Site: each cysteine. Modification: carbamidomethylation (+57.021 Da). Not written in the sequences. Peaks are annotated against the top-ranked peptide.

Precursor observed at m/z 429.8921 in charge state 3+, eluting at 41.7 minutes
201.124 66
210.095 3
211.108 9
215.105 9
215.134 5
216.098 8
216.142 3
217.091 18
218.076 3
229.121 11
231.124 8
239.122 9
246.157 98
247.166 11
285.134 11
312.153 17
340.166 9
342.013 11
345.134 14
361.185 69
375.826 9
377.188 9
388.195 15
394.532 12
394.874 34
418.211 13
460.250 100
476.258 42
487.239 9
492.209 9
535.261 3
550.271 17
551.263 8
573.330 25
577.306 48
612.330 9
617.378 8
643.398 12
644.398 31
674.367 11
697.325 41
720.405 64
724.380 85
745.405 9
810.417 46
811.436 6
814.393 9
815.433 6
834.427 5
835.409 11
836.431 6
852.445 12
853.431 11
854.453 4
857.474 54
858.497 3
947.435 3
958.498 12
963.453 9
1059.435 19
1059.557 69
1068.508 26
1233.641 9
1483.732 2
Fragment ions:
201.124: a2
211.108: b2-H2O
215.105: int(VD)
229.121: b2
246.157: y2
285.134: int(HF)
312.153: b3-H2O
361.185: y3
460.250: y4
550.271: b5-H2O
573.330: y5
697.325: b6-H2O
720.405: y6
810.417: b7-H2O
857.474: y7
958.498: y8
1059.557: y9
Rank 1: EVTTHFIVDAR, 99%
Modified residues: none | Chemical formula: C57H90N16O18 | Monoisotopic mass: 1286.6619 Da | Share of listed intensity explained: 54% | Measured neutral mass: 1286.654 Da

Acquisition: The material is from Oncorhynchus mykiss. Conditions of this sample: material: posterior intestinal mucosa; treatment: mock exposure (sterile tryptic soya broth); time: 3 days post exposure; extract: FASP tryptic digest. Digestion: trypsin. MS used: TripleTOF 5600.